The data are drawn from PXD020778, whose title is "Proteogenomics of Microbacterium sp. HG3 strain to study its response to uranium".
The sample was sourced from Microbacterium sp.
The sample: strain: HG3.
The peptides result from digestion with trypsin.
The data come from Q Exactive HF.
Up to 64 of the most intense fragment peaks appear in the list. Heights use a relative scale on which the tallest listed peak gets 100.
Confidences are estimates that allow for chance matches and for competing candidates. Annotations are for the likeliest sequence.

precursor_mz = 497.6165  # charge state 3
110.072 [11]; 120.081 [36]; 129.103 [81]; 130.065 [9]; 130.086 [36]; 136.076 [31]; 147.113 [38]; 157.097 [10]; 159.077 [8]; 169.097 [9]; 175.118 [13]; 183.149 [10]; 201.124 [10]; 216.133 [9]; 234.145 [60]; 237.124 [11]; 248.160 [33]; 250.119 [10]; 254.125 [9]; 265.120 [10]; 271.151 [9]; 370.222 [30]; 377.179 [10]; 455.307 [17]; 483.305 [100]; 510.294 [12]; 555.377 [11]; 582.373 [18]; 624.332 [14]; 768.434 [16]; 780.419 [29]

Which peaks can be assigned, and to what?
129.103 [y1-H2O], 130.086 [y1-NH3], 136.076 [imm(Y)], 147.113 [y1], 157.097 [GV internal], 201.124 [VT internal], 248.160 [y2], 254.125 [b2-NH3], 271.151 [b2], 370.222 [b3], 377.179 [VNY internal], 455.307 [a4], 483.305 [b4], 510.294 [y4], 582.373 [b5], 624.332 [y5], 768.434 [b7], 780.419 [y7]

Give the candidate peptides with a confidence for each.
NRVIVEGVNYVTK - 99%

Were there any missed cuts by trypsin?
1: after R2.

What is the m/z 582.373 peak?
The peak at m/z 582.373 comes from b5, that is, the first 5 residues (NRVIV), charge 1+.